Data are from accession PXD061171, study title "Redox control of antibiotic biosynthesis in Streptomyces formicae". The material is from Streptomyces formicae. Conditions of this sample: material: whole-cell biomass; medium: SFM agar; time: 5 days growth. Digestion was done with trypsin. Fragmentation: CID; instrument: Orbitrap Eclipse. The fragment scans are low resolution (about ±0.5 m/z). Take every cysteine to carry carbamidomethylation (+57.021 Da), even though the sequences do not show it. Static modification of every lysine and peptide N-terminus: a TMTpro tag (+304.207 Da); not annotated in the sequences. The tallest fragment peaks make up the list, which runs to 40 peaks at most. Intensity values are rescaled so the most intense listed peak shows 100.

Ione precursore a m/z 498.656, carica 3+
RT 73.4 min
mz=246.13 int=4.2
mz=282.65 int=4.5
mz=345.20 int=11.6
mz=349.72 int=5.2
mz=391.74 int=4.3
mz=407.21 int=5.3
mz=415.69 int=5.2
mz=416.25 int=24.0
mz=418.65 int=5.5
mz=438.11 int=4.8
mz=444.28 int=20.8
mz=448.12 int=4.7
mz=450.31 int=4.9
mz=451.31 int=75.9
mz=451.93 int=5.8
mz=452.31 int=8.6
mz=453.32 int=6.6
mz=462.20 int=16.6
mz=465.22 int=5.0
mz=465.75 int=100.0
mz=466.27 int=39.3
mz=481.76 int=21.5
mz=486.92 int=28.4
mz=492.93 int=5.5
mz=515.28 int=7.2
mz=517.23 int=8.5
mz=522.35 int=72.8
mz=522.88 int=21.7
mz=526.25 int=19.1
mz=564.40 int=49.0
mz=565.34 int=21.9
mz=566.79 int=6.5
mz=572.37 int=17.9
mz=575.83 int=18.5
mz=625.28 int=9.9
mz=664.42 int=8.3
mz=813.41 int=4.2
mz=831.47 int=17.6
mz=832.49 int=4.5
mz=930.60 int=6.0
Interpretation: QVIEGVLK
Confidence: almost certain, 99%
Lower-ranked matches: none
Modifications: only the fixed ones
Cleavages seen: 4 of 7
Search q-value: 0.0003
Protein: Aspartyl/glutamyl-tRNA(Asn/Gln) amidotransferase subunit B (gatB, A0A291QGN3)
Location: 415-422
Stretches of unproven order: Q1-V2, I3-G5
Peak identities: {"451.31": "y1+ +K", "564.40": "y2+ +L", "282.65": "y2++", "481.76": "y6++", "831.47": "b5+", "930.60": "b6+ +V", "465.75": "b6++", "522.35": "b7++ +L", "515.28": "b2-NH3+", "813.41": "b5-H2O+", "407.21": "b5-H2O++", "416.25": "b5++ or y5-H2O++", "492.93": "precursor-H2O+++", "565.34": "y2+ M+1", "832.49": "b5+ M+1"}